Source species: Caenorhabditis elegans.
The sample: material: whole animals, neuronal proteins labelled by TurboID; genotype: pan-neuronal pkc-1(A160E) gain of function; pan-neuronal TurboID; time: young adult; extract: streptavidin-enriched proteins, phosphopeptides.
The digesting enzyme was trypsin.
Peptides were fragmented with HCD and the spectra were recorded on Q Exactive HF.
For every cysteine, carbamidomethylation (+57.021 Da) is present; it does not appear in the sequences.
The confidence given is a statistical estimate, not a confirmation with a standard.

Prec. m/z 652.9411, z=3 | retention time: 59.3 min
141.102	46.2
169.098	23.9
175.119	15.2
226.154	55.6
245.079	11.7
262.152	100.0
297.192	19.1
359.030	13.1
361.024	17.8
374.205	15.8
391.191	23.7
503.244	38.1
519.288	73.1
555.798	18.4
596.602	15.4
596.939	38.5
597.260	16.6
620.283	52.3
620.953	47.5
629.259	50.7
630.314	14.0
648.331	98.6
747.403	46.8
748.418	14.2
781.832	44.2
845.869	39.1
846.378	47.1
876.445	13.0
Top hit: APKS[+79.9663]DEEDEEVEKESR, probability 99%
Mods: phosphorylation on S4
Calculated mass: 1955.7997 Da
Precursor error: +0.9 ppm
Cleavages seen: 11 of 15
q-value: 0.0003
Fragment matches: 175.119 (y1 +R) | 262.152 (y2 +S) | 391.191 (y3 +E) | 519.288 (y4 +K) | 648.331 (y5 +E) | 747.403 (y6 +V) | 374.205 (y6^2) | 876.445 (y7 +E) | 503.244 (y8^2 +E) | 629.259 (y15^3) | 169.098 (b2 +AP) | 297.192 (b3 +K) | 630.314 (y5-H2O) | 781.832 (y13-H3PO4^2) | 845.869 (y14-H3PO4^2) | 141.102 (a2) | 620.283 (p-H3PO4^3) | 226.154 (int. PK) | 245.079 (int. DE) | 846.378 (y14-H3PO4^2 isotope)